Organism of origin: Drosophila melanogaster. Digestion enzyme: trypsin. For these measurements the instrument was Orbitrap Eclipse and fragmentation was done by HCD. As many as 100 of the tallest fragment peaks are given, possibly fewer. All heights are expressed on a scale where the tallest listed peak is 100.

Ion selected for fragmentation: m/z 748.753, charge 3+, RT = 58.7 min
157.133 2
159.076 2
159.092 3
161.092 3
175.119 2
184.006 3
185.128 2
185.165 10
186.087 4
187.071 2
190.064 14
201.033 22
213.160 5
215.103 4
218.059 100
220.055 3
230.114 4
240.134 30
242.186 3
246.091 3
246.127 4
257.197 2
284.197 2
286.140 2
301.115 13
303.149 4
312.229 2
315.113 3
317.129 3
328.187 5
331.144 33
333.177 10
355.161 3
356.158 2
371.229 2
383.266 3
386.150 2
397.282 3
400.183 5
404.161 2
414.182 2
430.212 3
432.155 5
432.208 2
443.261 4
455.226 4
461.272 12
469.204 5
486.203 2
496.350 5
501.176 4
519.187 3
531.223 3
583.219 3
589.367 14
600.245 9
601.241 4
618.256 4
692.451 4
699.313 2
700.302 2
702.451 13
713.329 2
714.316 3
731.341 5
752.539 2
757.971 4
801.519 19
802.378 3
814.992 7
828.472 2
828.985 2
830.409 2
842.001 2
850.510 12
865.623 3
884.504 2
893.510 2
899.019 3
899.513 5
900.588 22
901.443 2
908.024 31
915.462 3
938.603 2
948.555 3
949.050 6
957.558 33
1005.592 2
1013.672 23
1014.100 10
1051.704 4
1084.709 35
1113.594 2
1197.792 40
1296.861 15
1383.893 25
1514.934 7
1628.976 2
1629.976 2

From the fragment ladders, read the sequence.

The precursor appears at m/z 748.753 with charge 3+; its neutral mass is 2243.237 Da.

y ions read from the C-terminal end; the starting point is water plus a proton (19.018):
y 333.177: +314.159 = tentatively K + W, order unknown
y 461.272: +128.095 = K
y 589.367: +128.095 = K
y 702.451: +113.084 = L/I
y 801.519: +99.068 = V
y 900.588: +99.069 = V
y 1013.672: +113.084 = L/I
y 1084.709: +71.037 = A
y 1197.792: +113.083 = L/I
y 1296.861: +99.069 = V
y 1383.893: +87.032 = S
y 1514.934: +131.041 = M
y 1628.976: +114.042 = N
Delta (MH+ - last y): 615.27 = a stretch that the mass alone does not identify

The b ions, taken from the N-terminus, build up from a proton (1.007):
b2 218.059: +217.052 = tentatively C(+57.02) + G, order unknown
b3 331.144: +113.085 = L/I
b4 430.212: +99.068 = V

b 430.212 plus y 1628.976 differs from the neutral mass plus two protons by 186.06 = tentatively W, or A + D, or E + G, order unknown

The steps fix {217.052}LV{186.06}NMSVLALVVLKK{314.159}, where a mass stands for residues that they leave open. Read L as L or I.

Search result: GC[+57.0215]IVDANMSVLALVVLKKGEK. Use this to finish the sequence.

The gap of 217.052 is GC[+57.0215], calculated 217.052.
The gap of 186.06 is DA, calculated 186.064.
The gap of 314.159 is GEK, calculated 314.159.
Peptide mass: 2243.238 Da (calculated).

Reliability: confident, 99%
Identified fragments: 333.177: y3 | 461.272: y4 | 589.367: y5 | 702.451: y6 | 801.519: y7 | 900.588: y8 | 1013.672: y9 | 1084.709: y10 | 1197.792: y11 | 1296.861: y12 | 1383.893: y13 | 692.451: y13++ | 1514.934: y14 | 757.971: y14++ | 1628.976: y15 | 814.992: y15++ | 850.510: y16++ | 908.024: y17++ | 957.558: y18++ | 1014.100: y19++ | 218.059: b2 | 331.144: b3 | 430.212: b4 | 443.261: y4-H2O | 842.001: y16-NH3++ | 899.019: y17-H2O++ | 899.513: y17-NH3++ | 948.555: y18-H2O++ | 949.050: y18-NH3++ | 1005.592: y19-NH3++ | 190.064: a2 | 303.149: a3 | 157.133: int(LA-CO) | 159.076: int(DA-CO) | 185.128: int(LA) | 185.165: int(IV-CO) | 186.087: int(AN) | 187.071: int(DA) | 213.160: int(IV) | 215.103: int(VD) | 242.186: int(LK) | 246.091: int(NM) | 257.197: int(KK) | 284.197: int(VLA) | 286.140: int(VDA) | 301.115: int(DAN) | 312.229: int(LVV) | 317.129: int(ANM) | 328.187: int(IVD) | 371.229: int(SVLA) | 383.266: int(ALVV) | 397.282: int(VLAL) | 400.183: int(VDAN) | 404.161: int(ANMS) | 432.155: int(DANM) | 1629.976: y15 M+1